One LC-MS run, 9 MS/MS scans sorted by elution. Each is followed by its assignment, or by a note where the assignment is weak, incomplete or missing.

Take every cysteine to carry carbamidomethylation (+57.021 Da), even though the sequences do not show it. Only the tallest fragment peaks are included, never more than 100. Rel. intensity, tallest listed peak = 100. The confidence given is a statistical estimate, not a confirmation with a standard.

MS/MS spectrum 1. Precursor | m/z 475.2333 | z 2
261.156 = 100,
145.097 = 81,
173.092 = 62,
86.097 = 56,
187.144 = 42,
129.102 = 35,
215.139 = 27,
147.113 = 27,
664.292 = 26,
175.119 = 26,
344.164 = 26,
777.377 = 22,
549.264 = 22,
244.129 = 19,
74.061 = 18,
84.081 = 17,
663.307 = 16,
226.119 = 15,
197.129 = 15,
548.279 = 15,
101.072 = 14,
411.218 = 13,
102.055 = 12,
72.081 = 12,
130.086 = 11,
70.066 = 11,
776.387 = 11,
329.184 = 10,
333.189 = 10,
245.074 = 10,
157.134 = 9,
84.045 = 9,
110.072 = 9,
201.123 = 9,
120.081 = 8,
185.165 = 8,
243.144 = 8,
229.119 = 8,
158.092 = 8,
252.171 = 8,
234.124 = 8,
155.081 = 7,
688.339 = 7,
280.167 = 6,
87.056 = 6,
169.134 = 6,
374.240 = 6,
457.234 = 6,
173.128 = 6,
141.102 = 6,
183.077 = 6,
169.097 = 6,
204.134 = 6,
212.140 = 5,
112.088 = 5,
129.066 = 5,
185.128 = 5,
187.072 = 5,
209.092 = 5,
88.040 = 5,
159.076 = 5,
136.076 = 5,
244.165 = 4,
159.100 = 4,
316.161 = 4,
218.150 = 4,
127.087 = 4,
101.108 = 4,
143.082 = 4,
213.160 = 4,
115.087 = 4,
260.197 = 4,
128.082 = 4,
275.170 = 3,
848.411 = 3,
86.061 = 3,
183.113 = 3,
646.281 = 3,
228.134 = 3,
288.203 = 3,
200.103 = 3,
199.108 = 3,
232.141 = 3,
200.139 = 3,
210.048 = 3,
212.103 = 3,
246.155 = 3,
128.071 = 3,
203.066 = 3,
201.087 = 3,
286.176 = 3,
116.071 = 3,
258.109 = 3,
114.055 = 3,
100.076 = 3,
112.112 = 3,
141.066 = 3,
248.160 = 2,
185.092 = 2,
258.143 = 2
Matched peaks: 145.097 (a2) | 173.092 (b2) | 86.097 (imm(L/I)) | 664.292 (y6) | 175.119 (y1) | 777.377 (y7) | 549.264 (y5) | 74.061 (a1) | 333.189 (y3) | 158.092 (y1-NH3) | 155.081 (b2-H2O) | 112.088 (imm(R-NH3)) | 88.040 (imm(D)) | 316.161 (y3-NH3) | 848.411 (y8) | 646.281 (y6-H2O) | 246.155 (y2) | 286.176 (b3)
Proposed peptide: TALDSQ[Deamidated]SAR
ID confidence: 0.95
Next best: -
Modifications: deamidation on Q6; Calculated monoisotopic mass: 948.4512 Da; Precursor error: +0.9 ppm; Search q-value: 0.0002; Residues the ladder does not order: S5-Q6

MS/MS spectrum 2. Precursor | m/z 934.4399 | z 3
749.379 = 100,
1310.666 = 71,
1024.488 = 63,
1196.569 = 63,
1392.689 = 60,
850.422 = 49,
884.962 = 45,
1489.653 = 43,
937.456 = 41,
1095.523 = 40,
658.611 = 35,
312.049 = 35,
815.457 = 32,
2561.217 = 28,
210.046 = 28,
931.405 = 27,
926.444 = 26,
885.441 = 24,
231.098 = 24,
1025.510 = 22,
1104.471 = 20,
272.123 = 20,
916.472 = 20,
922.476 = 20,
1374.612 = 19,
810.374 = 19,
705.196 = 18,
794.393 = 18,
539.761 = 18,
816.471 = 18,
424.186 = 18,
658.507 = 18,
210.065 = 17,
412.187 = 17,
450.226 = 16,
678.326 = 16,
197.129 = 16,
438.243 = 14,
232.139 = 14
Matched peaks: 749.379 (y7) | 1024.488 (y10) | 1196.569 (y12) | 1392.689 (y14) | 850.422 (y8) | 937.456 (y9) | 1095.523 (y11) | 931.405 (b10-H2O) | 926.444 (y19++) | 231.098 (b2) | 272.123 (int SPS) | 450.226 (y4) | 197.129 (int PV)
Proposed peptide: TESPSTSSTAPSTSSPVTASSTPTTSSTR with an M+1 precursor
ID confidence: 0.90
Next best: -
Modifications: none; Calculated monoisotopic mass: 2799.2894 Da; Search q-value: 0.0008; Residues the ladder does not order: T1-E2, S3-A10, P11-S15, P16-V17, P23-T25, S26-R29

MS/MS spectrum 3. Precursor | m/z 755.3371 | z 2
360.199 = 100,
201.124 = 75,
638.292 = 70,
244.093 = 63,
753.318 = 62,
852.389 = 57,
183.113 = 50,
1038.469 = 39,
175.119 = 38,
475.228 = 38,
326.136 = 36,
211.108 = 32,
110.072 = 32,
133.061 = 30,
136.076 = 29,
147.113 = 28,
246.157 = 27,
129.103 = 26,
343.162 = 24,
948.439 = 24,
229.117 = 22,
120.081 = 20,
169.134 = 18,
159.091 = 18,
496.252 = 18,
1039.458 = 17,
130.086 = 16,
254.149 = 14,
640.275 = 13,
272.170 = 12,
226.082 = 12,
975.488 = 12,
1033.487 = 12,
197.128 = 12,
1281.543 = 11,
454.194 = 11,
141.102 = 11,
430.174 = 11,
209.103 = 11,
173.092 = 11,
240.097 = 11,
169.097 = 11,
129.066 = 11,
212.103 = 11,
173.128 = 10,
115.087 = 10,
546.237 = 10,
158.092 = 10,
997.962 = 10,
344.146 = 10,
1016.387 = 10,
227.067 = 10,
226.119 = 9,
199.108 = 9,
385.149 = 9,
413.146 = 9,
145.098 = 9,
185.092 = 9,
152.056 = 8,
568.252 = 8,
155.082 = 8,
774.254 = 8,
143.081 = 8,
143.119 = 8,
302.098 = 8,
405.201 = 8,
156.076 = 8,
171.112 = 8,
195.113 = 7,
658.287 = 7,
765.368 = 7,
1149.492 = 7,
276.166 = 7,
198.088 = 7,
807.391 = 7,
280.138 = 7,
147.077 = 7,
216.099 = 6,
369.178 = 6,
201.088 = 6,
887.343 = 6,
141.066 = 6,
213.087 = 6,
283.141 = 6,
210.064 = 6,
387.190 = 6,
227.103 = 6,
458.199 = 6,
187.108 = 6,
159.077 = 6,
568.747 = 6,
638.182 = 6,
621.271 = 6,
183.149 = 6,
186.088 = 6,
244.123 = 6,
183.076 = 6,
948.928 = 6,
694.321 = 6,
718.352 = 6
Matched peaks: 360.199 (y3) | 201.124 (a2) | 638.292 (y5) | 244.093 (int DQ) | 753.318 (y6) | 852.389 (y7) | 1038.469 (y8) | 175.119 (y1) | 475.228 (y4) | 326.136 (b3-H2O) | 211.108 (b2-H2O) | 136.076 (imm(Y)) | 246.157 (y2) | 343.162 (int VDQ) | 229.117 (b2) | 159.091 (imm(W)) | 640.275 (b5-H2O) | 1281.543 (y10) | 454.194 (b4-H2O) | 430.174 (int DQW) | 158.092 (y1-NH3) | 344.146 (b3) | 658.287 (b5) | 1149.492 (y9-NH3) | 216.099 (int DQ-CO) | 458.199 (y4-NH3) | 621.271 (y5-NH3) | 186.088 (int NA)
Proposed peptide: EVDQWVDYN[Deamidated]NAR
ID confidence: 0.98
Next best: -
Modifications: deamidation on N9; Calculated monoisotopic mass: 1508.6532 Da; Precursor error: +4.3 ppm; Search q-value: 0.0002; Residues the ladder does not order: E1-V2

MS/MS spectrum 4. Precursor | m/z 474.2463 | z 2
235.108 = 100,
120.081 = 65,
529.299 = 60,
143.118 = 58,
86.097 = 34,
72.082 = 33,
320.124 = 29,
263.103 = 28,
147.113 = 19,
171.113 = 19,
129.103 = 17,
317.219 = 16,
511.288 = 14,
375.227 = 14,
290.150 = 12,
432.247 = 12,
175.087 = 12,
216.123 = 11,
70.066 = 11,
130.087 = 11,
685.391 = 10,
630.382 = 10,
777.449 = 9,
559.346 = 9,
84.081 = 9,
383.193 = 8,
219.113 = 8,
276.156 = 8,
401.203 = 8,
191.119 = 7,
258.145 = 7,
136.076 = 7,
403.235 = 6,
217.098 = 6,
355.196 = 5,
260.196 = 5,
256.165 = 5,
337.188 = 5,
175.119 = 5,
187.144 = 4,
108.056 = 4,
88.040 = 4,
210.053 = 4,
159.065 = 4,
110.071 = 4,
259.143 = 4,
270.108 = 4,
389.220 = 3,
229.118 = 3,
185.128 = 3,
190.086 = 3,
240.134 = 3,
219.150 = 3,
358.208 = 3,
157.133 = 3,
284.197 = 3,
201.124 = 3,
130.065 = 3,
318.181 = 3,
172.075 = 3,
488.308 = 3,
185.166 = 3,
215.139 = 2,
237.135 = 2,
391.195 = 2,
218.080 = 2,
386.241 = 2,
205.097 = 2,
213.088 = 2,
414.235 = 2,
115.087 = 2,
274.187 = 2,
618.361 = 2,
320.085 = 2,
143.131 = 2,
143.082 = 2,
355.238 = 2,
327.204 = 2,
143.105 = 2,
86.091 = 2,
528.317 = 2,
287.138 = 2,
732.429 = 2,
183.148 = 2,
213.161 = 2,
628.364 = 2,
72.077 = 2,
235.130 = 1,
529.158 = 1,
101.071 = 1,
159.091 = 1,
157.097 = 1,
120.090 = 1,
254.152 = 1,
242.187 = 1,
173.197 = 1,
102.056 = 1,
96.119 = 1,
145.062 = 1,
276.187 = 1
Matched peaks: 235.108 (a2) | 120.081 (imm(F)) | 529.299 (y5) | 143.118 (int GL-CO) | 86.097 (imm(L/I)) | 72.082 (imm(V)) | 320.124 (b3) | 263.103 (b2) | 147.113 (y1) | 171.113 (int GL) | 129.103 (y1-H2O) | 317.219 (y3) | 432.247 (y4) | 70.066 (imm(P)) | 130.087 (y1-NH3) | 685.391 (y7) | 84.081 (imm(K-NH3)) | 383.193 (int PN[Deamidated]GL) | 260.196 (y2) | 88.040 (a1) | 270.108 (int PN[Deamidated]G) | 205.097 (int FG) | 213.088 (int PN[Deamidated]) | 414.235 (y4-H2O) | 628.364 (y6) | 157.097 (int GV) | 254.152 (int GVP) | 242.187 (y2-H2O)
Proposed peptide: DFGVPN[Deamidated]GLK
ID confidence: 0.99
Next best: -
Modifications: deamidation on N6; Calculated monoisotopic mass: 946.4760 Da; Precursor error: +2.2 ppm; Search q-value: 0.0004; Residues the ladder does not order: D1-F2

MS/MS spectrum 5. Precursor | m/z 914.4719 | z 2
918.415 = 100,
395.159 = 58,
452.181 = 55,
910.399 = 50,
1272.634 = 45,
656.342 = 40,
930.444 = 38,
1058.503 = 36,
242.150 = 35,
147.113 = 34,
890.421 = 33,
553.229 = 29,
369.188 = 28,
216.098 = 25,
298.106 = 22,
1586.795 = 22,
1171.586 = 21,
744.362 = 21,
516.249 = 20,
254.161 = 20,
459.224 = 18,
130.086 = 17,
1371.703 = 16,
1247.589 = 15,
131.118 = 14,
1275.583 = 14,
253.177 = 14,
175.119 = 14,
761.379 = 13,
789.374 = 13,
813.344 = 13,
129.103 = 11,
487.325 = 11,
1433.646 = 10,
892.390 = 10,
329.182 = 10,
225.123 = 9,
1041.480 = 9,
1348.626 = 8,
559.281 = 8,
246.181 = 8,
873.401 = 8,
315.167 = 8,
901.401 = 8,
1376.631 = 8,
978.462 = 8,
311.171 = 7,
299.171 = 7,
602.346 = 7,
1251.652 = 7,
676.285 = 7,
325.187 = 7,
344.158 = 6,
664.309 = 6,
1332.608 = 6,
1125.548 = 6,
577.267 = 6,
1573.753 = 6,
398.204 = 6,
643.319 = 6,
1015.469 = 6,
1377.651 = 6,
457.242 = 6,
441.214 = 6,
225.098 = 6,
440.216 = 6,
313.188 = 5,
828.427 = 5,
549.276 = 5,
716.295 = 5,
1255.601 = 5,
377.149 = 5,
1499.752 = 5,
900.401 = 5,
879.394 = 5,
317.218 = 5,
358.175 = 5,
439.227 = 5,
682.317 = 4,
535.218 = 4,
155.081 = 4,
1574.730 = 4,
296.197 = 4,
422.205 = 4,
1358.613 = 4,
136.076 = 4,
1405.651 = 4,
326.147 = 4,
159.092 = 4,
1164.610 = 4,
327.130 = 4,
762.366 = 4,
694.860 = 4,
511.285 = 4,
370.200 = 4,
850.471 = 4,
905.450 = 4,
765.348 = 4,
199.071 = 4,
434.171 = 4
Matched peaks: 1272.634 (y11) | 930.444 (y8) | 1058.503 (y9) | 242.150 (b2) | 1586.795 (y14) | 1171.586 (y10) | 744.362 (y7) | 1371.703 (y12) | 175.119 (y1) | 329.182 (b3) | 225.123 (b2-NH3) | 1041.480 (y9-NH3) | 315.167 (int SQV) | 311.171 (b3-H2O) | 344.158 (int QSQ) | 643.319 (y6) | 457.242 (b4) | 440.216 (b4-NH3) | 1255.601 (y11-NH3) | 1499.752 (y13) | 439.227 (b4-H2O) | 326.147 (int QSQ-H2O) | 159.092 (imm(W))
Proposed peptide: LQSQVTLQWTD[Dehydrated]GNTVR
ID confidence: 0.65
Next best: LQSQVTLQWTDGNT[Dehydrated]VR (0.20); anything else (0.15)
Too few site-determining ions to place the modification firmly.

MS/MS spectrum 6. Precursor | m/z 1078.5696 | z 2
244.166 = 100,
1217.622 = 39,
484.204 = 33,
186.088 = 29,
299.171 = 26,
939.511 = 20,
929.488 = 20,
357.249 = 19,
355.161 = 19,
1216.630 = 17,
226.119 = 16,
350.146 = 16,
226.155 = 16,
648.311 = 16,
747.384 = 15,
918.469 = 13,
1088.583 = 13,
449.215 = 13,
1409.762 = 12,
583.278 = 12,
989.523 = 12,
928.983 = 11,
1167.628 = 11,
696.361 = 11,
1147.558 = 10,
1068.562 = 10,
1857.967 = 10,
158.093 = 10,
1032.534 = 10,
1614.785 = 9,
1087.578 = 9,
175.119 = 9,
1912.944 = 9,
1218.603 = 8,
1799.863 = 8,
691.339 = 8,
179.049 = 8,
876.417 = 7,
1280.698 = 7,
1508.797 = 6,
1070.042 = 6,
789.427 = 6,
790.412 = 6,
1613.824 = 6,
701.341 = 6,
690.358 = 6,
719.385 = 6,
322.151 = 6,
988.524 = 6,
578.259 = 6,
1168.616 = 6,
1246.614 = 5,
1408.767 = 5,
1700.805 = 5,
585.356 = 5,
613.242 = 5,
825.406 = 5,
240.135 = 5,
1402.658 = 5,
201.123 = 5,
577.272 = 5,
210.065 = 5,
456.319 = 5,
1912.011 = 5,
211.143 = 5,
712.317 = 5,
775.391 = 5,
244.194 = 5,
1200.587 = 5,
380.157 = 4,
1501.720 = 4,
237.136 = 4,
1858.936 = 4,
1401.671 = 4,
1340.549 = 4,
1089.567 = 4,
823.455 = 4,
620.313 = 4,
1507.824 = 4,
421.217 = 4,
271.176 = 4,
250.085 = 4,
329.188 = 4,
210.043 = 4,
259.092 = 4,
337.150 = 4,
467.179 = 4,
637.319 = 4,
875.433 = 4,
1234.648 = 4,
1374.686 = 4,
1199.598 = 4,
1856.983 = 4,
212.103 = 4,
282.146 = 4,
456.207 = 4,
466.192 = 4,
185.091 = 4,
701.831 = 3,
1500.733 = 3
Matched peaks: 244.166 (y2) | 1217.622 (b11) | 484.204 (int EPQE) | 186.088 (b2) | 299.171 (b3) | 939.511 (y8) | 929.488 (y16++) | 357.249 (y3) | 355.161 (int EPQ) | 226.119 (int PQ) | 350.146 (int PDH) | 226.155 (y2-H2O) | 648.311 (b6) | 747.384 (b7) | 1088.583 (b10) | 449.215 (int PDHV) | 1409.762 (y12) | 583.278 (int PQEEV) | 989.523 (b9) | 1167.628 (y10) | 696.361 (y12-H2O++) | 1068.562 (y9) | 1857.967 (y16) | 158.093 (a2) | 1912.944 (b17) | 1799.863 (b16) | 691.339 (int PDHVQ[Deamidated]I) | 876.417 (b8) | 1280.698 (y11) | 1508.797 (y13) | 1070.042 (parent-NH3++) | 719.385 (a7) | 578.259 (int PDHVQ[Deamidated]) | 1700.805 (b15) | 585.356 (y5) | 456.319 (y4) | 211.143 (int LP) | 1200.587 (b11-NH3) | 237.136 (int HV) | 823.455 (y14++) | 620.313 (a6) | 271.176 (a3) | 259.092 (int EE) | 337.150 (int EPQ-H2O) | 1199.598 (b11-H2O) | 282.146 (b3-NH3)
Proposed peptide: NALPDHVQ[Deamidated]IVEPQEEVLPK
ID confidence: 0.99
Next best: -
Modifications: deamidation on Q8; Calculated monoisotopic mass: 2155.1161 Da; Precursor error: +4.0 ppm; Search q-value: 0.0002; Residues the ladder does not order: N1-A2, P4-D5, P12-E14, P18-K19

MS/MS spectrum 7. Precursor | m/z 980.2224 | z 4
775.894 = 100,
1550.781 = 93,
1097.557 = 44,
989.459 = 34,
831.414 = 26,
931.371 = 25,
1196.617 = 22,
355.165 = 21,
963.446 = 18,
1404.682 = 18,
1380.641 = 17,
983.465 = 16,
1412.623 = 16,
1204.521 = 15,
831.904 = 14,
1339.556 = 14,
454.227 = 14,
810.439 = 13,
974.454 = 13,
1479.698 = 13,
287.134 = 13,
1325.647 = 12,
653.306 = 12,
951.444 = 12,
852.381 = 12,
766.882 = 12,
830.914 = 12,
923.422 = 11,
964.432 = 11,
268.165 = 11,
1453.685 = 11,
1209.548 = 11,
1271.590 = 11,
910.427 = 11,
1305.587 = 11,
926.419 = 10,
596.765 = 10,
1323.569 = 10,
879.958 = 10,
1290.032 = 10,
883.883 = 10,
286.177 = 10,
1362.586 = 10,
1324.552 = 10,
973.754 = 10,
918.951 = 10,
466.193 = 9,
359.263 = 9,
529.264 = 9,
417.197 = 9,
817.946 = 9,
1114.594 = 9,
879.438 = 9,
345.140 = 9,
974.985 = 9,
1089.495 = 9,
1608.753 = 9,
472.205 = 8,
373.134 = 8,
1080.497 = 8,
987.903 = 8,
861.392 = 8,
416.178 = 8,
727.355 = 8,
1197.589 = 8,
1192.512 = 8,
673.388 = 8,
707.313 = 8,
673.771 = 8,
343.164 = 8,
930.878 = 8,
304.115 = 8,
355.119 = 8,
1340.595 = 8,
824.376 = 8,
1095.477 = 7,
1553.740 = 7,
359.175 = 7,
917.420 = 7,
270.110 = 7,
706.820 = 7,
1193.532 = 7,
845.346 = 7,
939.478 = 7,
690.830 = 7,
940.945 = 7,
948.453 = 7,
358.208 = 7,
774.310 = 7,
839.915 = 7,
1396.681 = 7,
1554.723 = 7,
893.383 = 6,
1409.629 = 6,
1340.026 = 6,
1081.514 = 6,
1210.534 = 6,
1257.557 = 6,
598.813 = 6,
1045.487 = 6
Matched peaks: 775.894 (y15++) | 1550.781 (y15) | 1097.557 (y10) | 831.414 (y16-NH3++) | 1196.617 (y11) | 1380.641 (b12) | 983.465 (y19++) | 454.227 (int PGAEV) | 810.439 (y7) | 974.454 (y19-H2O++) | 1479.698 (b13) | 287.134 (int SAQ) | 1325.647 (y12) | 766.882 (y15-H2O++) | 830.914 (y16-H2O++) | 268.165 (b3-H2O) | 910.427 (b8) | 926.419 (b16++) | 286.177 (b3) | 918.951 (y18++) | 359.263 (y3) | 529.264 (b5) | 345.140 (int TNE) | 974.985 (y19-NH3++) | 1608.753 (b14) | 373.134 (int EEN) | 416.178 (int ESAQ) | 727.355 (y14++) | 673.388 (y6) | 1553.740 (b29++) | 917.420 (b16-H2O++) | 939.478 (y8) | 690.830 (b12++) | 839.915 (y16++) | 1396.681 (y13) | 893.383 (b8-NH3) | 1081.514 (y21-NH3++) | 1210.534 (y23-NH3++) | 598.813 (y11++)
Proposed peptide: ALTNESFFQRADVEENVESAQPGAEVGTEHNAELVK with an M+2 precursor
ID confidence: 0.75
Next best: ALTNESFFQRADVEEN[Deamidated]VESAQPGAEVGTEHNAELVK with an M+1 precursor (0.20)
The extra dalton could be deamidation or an isotope peak.

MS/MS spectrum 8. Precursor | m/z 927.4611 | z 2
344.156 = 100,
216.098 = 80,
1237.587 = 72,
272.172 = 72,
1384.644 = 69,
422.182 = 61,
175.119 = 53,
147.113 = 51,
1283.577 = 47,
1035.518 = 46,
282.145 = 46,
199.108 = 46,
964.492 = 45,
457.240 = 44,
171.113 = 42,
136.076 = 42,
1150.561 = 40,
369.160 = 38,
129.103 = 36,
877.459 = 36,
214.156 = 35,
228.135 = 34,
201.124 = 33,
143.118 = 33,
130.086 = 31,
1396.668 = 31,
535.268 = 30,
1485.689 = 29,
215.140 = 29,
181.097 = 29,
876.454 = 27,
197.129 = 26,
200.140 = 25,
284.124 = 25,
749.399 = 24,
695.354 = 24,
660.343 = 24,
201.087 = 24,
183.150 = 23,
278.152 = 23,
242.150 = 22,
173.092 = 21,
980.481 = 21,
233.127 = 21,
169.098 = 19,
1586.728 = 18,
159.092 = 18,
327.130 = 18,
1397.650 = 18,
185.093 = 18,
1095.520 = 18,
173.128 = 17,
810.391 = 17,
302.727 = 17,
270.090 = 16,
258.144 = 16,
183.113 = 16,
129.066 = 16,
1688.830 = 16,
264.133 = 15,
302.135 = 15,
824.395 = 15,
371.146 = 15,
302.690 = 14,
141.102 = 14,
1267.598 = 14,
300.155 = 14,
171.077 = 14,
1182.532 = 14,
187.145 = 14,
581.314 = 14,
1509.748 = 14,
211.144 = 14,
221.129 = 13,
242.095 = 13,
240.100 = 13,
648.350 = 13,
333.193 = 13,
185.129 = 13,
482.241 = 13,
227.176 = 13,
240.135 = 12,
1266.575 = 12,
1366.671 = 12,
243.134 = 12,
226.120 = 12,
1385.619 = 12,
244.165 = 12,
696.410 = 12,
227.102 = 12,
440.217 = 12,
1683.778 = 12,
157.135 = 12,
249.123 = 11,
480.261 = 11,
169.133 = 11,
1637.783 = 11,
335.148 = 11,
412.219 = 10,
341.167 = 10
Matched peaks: 1237.587 (y11) | 1384.644 (y12) | 422.182 (y3) | 175.119 (y1) | 1035.518 (y9) | 282.145 (int PTT-H2O) | 964.492 (y8) | 171.113 (b2) | 1150.561 (y10) | 877.459 (y7) | 143.118 (a2) | 535.268 (y4) | 1485.689 (y13) | 749.399 (y6) | 1586.728 (y14) | 300.155 (int PTT) | 648.350 (y5) | 1683.778 (y15) | 335.148 (y2)
Proposed peptide: GLPTTFSDASQTLISCR
ID confidence: 0.99
Next best: -
Modifications: only the fixed ones; Calculated monoisotopic mass: 1852.8989 Da; Precursor error: +4.7 ppm; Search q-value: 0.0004; Residues the ladder does not order: G1-L2

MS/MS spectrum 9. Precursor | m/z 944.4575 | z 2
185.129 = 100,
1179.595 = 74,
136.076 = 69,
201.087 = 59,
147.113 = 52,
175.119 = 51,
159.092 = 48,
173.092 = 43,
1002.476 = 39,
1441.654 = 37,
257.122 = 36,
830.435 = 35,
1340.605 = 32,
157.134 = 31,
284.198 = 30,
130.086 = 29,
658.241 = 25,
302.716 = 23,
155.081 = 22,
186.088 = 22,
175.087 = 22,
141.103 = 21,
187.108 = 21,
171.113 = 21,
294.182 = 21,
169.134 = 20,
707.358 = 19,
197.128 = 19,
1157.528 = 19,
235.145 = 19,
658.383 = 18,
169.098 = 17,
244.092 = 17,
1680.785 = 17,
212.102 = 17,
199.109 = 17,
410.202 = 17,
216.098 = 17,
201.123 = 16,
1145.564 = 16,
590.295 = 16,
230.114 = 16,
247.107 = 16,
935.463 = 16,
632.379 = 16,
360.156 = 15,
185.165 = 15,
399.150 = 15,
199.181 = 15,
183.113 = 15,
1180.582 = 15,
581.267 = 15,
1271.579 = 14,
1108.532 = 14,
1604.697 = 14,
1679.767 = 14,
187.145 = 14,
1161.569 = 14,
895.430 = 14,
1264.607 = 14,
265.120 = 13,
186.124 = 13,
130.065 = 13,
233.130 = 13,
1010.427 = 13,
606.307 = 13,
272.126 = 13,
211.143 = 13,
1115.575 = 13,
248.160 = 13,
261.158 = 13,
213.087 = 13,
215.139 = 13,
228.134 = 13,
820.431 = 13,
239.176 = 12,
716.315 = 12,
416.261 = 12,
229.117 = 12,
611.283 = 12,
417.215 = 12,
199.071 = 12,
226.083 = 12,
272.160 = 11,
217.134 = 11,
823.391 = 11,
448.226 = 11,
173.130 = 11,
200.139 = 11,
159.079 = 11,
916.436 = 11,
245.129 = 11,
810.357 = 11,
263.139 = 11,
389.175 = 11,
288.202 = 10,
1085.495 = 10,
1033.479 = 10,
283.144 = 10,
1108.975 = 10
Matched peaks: none made
Proposed peptide: no confident match

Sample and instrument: Species listed for the study: Caenorhabditis elegans and Homo sapiens. Proteins were proteolysed with trypsin. MS/MS on Q Exactive HF, fragmentation by HCD.